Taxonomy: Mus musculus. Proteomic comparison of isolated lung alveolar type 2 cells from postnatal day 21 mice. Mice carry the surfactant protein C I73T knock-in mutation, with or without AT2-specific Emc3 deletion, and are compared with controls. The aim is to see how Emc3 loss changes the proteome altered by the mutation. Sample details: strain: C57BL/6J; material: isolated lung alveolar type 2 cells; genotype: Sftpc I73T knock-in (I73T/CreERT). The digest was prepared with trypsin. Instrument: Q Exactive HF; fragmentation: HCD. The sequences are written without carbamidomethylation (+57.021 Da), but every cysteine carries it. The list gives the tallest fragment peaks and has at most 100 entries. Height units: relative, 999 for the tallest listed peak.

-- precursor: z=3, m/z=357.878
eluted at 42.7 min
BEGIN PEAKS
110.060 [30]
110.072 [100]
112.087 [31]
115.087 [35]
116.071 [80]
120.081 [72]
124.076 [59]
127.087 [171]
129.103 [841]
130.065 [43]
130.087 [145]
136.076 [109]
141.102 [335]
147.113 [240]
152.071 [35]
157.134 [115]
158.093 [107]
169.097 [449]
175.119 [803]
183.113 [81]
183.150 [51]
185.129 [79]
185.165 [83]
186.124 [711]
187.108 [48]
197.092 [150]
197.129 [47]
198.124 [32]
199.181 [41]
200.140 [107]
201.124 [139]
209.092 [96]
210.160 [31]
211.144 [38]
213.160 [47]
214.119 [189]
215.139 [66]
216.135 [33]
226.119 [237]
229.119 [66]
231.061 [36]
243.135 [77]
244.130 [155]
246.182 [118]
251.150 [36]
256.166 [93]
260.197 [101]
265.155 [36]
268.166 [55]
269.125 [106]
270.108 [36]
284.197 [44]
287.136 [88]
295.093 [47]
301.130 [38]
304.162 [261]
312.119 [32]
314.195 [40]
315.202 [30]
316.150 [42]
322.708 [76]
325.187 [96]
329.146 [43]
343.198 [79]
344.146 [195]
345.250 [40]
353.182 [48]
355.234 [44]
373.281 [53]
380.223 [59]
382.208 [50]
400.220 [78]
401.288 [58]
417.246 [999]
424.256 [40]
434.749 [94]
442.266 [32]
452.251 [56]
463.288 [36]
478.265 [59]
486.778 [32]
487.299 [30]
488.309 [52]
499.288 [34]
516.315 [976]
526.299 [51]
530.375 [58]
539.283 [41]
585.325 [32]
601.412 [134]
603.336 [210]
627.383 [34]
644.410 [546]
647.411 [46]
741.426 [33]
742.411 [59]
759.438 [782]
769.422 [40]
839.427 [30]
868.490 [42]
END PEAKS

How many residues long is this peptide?
9 residues long.

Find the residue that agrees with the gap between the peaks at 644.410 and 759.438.
Delta = 115.028; match: aspartate (D) (residue mass 115.027).

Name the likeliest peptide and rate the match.
VNVDKVLER
Conf.: very high

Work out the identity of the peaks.
417.246: y3 | 516.315: y4 | 175.119: y1 | 759.438: y6 | 186.124: a2 | 644.410: y5 | 304.162: y2 | 214.119: b2 | 244.130: internal DK | 197.092: b2-17 | 158.093: y1-17 | 287.136: y2-17 | 185.165: internal VL-28 | 343.198: internal VDK | 400.220: y3-17 | 243.135: internal LE | 322.708: y5^2 | 215.139: internal LE-28 | 380.223: y6^2 | 478.265: y8-17^2 | 742.411: y6-17 | 213.160: internal VL | 329.146: internal NVD | 539.283: b5-17 | 314.195: y5-17^2 | 627.383: y5-17 | 499.288: y4-17 | 216.135: internal DK-28 | 741.426: y6-18 | 442.266: internal VDKV | 486.778: y8^2 | 112.087: immonium R-17

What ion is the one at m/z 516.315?
m/z 516.315 is due to y4, that is, the last 4 residues (VLER), charge 1+.

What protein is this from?
Vesicle-associated membrane protein 1 (Vamp1, Q62442), residues 50 to 58; the same sequence is also encoded elsewhere (other genes: 2).

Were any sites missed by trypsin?
Uncut after K5; total 1.